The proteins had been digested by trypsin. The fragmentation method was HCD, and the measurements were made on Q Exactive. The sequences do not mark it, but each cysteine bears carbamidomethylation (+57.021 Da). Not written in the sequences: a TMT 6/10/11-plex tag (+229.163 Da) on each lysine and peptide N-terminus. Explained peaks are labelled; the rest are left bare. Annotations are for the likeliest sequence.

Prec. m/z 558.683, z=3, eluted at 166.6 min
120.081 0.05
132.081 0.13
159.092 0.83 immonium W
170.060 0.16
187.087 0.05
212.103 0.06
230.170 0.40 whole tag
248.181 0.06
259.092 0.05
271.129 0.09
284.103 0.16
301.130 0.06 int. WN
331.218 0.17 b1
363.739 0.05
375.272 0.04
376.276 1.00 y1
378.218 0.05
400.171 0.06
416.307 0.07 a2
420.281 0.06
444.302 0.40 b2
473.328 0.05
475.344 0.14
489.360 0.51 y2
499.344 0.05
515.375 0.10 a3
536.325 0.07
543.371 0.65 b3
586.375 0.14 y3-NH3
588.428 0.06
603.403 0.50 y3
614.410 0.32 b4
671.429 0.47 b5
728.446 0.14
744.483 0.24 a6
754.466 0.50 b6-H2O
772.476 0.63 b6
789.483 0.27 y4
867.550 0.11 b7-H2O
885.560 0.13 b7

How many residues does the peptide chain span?
It has 11 residues.

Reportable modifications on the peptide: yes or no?
Negative.

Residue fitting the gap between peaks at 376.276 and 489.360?
That is a gap of 113.084, so it matches leucine or isoleucine (L/I) (residue mass 113.084).

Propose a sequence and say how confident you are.
- TLVAGTIWNLK [99%]